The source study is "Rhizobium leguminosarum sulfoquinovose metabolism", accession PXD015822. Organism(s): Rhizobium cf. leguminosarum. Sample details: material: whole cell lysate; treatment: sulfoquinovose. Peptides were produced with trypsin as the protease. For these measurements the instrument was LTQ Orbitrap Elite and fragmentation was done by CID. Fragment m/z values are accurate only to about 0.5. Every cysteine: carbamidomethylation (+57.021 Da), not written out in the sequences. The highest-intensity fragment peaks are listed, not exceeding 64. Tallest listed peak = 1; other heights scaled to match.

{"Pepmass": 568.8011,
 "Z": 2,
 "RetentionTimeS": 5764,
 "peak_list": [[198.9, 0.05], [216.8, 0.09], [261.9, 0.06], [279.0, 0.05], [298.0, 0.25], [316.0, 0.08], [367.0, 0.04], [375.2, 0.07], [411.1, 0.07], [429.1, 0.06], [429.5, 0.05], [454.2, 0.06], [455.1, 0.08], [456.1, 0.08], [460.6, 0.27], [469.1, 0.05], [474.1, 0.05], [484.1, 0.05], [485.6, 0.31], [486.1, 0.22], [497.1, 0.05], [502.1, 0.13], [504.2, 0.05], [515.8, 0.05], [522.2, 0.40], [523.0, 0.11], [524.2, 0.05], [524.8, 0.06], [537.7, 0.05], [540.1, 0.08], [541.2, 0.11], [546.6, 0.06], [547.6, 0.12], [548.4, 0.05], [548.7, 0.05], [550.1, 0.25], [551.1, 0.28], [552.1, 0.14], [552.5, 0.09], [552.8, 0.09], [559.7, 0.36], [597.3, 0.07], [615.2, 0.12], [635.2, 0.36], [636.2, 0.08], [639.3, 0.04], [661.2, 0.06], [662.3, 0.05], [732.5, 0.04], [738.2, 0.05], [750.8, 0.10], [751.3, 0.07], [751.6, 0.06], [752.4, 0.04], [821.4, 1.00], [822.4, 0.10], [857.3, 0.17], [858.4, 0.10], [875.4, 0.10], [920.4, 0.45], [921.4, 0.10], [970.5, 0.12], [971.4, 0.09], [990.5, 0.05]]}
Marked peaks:
* 375.2 = y3
* 522.2 = y4
* 635.2 = y5
* 821.4 = y6
* 411.1 = y6++
* 920.4 = y7
* 460.6 = y7++
* 316.0 = b3
* 502.1 = b4
* 615.2 = b5
* 875.4 = b7
* 990.5 = b8
* 504.2 = y4-H2O
* 198.9 = b2-H2O
* 298.0 = b3-H2O
* 484.1 = b4-H2O
* 597.3 = b5-H2O
* 857.3 = b7-H2O
* 474.1 = a4
* 559.7 = precursor-H2O++
* 523.0 = y4 isotope
* 636.2 = y5 isotope
* 822.4 = y6 isotope
* 858.4 = b7-H2O isotope
* 921.4 = y7 isotope
Top hit: DTVWLFLDK
Estimated confidence: high
Formula: C55H81N11O15
Monoisotopic mass: 1135.5914 Da
Precursor error: -3.3 ppm
Matched intensity: 57%
Backbone bonds with an ion: 7 of 8
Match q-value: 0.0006
Precursor neutral mass: 1135.588 Da
Order not fixed by the main ion series: D1-T2